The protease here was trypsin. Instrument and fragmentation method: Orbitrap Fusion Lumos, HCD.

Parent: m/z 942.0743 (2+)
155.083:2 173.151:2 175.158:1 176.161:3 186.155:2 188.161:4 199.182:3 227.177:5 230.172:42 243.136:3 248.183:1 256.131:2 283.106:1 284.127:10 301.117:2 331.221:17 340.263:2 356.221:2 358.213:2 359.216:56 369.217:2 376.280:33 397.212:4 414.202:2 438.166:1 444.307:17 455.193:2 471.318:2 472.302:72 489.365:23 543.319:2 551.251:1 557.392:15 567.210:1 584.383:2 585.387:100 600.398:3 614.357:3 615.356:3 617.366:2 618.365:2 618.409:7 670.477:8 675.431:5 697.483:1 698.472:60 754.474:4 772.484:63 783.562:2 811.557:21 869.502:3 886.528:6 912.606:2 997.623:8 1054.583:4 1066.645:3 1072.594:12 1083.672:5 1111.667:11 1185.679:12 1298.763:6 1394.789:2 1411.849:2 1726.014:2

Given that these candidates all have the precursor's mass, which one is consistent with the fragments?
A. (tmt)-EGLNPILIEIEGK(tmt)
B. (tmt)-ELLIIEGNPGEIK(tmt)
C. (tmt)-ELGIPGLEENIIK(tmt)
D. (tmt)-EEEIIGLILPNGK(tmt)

B
In terms of matched b and y ions, the counts are 3 for A, 18 for B, 6 for C and 2 for D.

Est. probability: 99%
Matched peaks: int PG (155.083) | int LL-CO (199.182) | int LL (227.177) | tag ion (230.172) | int IE (243.136) | int EGN-H2O (283.106) | int PGE (284.127) | int EGN (301.117) | a1 (331.221) | int LLI (340.263) | int IIE (356.221) | b1 (359.216) | y1 (376.280) | int PGEI (397.212) | int IEGN (414.202) | a2 (444.307) | b2 (472.302) | y2 (489.365) | a3 (557.392) | b3 (585.387) | y3-H2O (600.398) | y3 (618.409) | a4 (670.477) | y4 (675.431) | b4 (698.472) | y5-H2O (754.474) | y5 (772.484) | a5 (783.562) | b5 (811.557) | y6-NH3 (869.502) | y6 (886.528) | b7 (997.623) | y8-H2O (1054.583) | y8 (1072.594) | a8 (1083.672) | b8 (1111.667) | y9 (1185.679) | y10 (1298.763) | b11 (1394.789) | y11 (1411.849)